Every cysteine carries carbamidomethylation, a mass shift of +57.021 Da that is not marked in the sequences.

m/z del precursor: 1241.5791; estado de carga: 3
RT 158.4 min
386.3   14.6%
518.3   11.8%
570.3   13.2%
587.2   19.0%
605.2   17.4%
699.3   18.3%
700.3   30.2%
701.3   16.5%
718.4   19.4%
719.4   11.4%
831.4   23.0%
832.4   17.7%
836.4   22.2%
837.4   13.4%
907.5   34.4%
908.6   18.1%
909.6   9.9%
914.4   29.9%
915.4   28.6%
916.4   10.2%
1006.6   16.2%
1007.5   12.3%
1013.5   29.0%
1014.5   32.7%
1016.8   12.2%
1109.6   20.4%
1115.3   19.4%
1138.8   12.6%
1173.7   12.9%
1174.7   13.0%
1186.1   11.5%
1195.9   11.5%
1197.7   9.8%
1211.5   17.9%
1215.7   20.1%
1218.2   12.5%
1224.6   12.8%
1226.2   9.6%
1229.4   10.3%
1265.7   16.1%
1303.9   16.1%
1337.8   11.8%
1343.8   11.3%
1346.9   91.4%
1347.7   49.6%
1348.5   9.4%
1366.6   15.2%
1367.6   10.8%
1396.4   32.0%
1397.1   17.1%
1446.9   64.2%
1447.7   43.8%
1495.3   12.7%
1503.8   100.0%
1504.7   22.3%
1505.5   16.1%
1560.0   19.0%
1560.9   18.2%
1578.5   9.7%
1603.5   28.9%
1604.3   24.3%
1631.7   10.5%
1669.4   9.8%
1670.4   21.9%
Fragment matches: 386.3: y3, 570.3: y5, 699.3: y6, 836.4: y7, 837.4: y7 13C, 907.5: y8, 1006.6: y9, 1007.5: y9 13C, 1014.5: b9-H2O, 1173.7: y20^2, 1265.7: y11, 1366.6: y12, 1367.6: y12 13C, 1503.8: b26-H2O^2, 1669.4: b29^2
Top candidate: YFAHSILTVSEEEWNTGQTYTCVVAHEALPNR
ID confidence: very likely, 90%
Modifications: only the fixed ones
Precursor error: -8.5 ppm
Cleavages seen: 9 of 31
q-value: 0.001
Protein: Immunoglobulin mu heavy chain (P0DOX6)
Location: 515-546

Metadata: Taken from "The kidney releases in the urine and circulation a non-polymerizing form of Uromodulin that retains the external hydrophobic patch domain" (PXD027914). The sample material stems from Homo sapiens. Immunoprecipitation with anti-THP+EHP antibody; urea denaturation, TCEP reduction, chloroacetamide alkylation, PNGase F deglycosylation, trypsin/LysC or chymotrypsin digestion, C18 cleanup; Orbitrap Fusion Lumos (CID or EThcD) or Exploris 480 with FAIMS. Sample details: method: Orbitrap Fusion Lumos, trypsin digest, CID. Digest: trypsin. Precursors were fragmented using CID. Fragment masses are of low resolution, good to about 0.5 m/z.